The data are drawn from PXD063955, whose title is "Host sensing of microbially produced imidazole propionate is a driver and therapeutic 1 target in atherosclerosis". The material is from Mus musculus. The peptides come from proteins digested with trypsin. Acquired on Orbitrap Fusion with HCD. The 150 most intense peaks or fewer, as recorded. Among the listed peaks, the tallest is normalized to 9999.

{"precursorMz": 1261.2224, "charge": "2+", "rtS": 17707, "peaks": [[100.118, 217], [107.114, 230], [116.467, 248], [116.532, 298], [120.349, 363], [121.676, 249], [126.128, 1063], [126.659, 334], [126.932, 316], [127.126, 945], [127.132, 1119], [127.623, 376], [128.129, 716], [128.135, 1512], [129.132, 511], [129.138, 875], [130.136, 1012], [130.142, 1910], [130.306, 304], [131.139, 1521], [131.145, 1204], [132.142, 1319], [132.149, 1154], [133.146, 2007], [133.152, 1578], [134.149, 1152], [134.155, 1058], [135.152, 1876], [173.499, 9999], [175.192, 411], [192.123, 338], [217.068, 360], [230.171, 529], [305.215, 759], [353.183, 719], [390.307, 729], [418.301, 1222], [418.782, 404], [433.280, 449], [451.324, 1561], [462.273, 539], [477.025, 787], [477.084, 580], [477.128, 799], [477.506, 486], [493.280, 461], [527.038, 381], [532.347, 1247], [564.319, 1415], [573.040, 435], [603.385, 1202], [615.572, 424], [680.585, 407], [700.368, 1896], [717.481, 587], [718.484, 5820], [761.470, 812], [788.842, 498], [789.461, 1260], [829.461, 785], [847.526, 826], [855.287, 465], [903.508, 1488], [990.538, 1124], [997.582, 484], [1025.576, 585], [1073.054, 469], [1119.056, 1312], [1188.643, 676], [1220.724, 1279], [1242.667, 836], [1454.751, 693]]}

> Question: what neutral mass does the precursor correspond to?
Taking the proton mass 1.00728 off the m/z and then multiplying by 2 gives 2520.430 Da.

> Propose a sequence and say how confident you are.
  (tmtpro)-INAWNSPTLPIYEPGLK(tmtpro) [very high]

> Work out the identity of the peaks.
126.128 -> reporter ion | 127.126 -> reporter ion | 127.132 -> reporter ion | 128.129 -> reporter ion | 128.135 -> reporter ion | 129.132 -> reporter ion | 129.138 -> reporter ion | 130.136 -> reporter ion | 130.142 -> reporter ion | 131.139 -> reporter ion | 131.145 -> reporter ion | 132.142 -> reporter ion | 132.149 -> reporter ion | 133.146 -> reporter ion | 133.152 -> reporter ion | 134.149 -> reporter ion | 134.155 -> reporter ion | 135.152 -> reporter ion | 305.215 -> intact tag | 390.307 -> a1 | 418.301 -> b1 | 451.324 -> y1 | 532.347 -> b2 | 603.385 -> b3 | 718.484 -> y4 | 761.470 -> a4 | 789.461 -> b4 | 847.526 -> y5 | 903.508 -> b5 | 990.538 -> b6 | 1188.643 -> b8 | 1220.724 -> y8
Looks chimeric with: (tmtpro)-GAMPPAPVPPGTPAPPGPATMMPDGTLGLTPPTTER (3+), giving 433.280 -> b2 | 564.319 -> b3 | 700.368 -> y6 | 829.461 -> b6 | 1454.751 -> y14